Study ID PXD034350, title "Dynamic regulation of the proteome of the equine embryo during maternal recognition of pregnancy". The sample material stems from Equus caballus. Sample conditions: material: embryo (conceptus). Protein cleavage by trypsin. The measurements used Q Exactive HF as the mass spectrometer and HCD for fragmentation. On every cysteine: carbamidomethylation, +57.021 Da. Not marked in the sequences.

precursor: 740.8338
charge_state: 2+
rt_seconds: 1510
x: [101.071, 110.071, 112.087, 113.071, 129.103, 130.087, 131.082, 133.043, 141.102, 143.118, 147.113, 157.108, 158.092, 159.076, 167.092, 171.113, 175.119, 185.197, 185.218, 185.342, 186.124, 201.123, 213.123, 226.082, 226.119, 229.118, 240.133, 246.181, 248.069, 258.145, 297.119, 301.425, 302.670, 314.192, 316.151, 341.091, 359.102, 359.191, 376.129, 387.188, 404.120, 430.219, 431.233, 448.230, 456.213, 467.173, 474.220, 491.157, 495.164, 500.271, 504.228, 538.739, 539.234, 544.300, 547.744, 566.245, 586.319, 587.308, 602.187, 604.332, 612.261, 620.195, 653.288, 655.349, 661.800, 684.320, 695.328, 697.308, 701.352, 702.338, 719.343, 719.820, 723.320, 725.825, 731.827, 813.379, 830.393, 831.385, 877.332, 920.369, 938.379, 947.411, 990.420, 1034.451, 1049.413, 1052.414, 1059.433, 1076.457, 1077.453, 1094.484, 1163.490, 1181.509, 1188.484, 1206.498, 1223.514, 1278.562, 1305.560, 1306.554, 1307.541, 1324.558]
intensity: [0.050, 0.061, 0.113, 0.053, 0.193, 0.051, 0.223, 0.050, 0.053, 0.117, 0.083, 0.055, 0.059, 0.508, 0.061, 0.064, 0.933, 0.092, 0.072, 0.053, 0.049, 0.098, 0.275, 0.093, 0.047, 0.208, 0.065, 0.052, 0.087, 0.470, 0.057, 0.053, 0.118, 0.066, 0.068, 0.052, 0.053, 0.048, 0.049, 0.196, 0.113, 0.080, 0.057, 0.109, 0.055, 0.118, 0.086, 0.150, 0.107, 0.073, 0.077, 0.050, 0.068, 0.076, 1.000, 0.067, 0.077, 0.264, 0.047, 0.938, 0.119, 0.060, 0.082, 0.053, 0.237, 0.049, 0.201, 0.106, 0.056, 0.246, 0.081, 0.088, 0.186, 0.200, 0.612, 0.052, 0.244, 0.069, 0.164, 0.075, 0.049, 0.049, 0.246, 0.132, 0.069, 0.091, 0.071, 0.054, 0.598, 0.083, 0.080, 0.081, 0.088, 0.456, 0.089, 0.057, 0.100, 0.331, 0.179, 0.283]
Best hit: SAVESCQDSWRR (confident, 99%)
Formula: C59H93N21O22S
Calculated mass: 1479.6525 Da
Error: +0.4 ppm
Bond coverage: 6 of 11
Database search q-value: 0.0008
Order not fixed by the main ion series: S1-A2, C6-D8, S9-R11
Matched peaks:
* 175.119 = y1
* 604.332 = y4
* 504.228 = y7++
* 1094.484 = y8
* 547.744 = y8++
* 1223.514 = y9
* 612.261 = y9++
* 661.800 = y10++
* 159.076 = b2
* 258.145 = b3
* 387.188 = b4
* 474.220 = b5
* 877.332 = b8
* 1306.554 = b11
* 157.108 = y1-H2O
* 158.092 = y1-NH3
* 314.192 = y2-NH3
* 500.271 = y3-NH3
* 586.319 = y4-H2O
* 587.308 = y4-NH3
* 701.352 = y5-H2O
* 702.338 = y5-NH3
* 830.393 = y6-NH3
* 990.420 = y7-NH3
* 1077.453 = y8-NH3
* 538.739 = y8-H2O++
* 539.234 = y8-NH3++
* 1206.498 = y9-NH3
* 1305.560 = y10-NH3
* 653.288 = y10-NH3++
* 240.133 = b3-H2O
* 456.213 = b5-H2O
* 131.082 = a2
* 359.191 = a4
* 1278.562 = a11
* 731.827 = precursor-H2O++
* 143.118 = int AV-CO
* 171.113 = int AV
* 201.123 = int VE-CO
* 229.118 = int VE
* 248.069 = int SC
* 316.151 = int VES
* 376.129 = int SCQ
* 430.219 = int SWR
* 491.157 = int SCQD
* 101.071 = imm(Q)
* 112.087 = imm(R-NH3)
* 133.043 = imm(C(cam))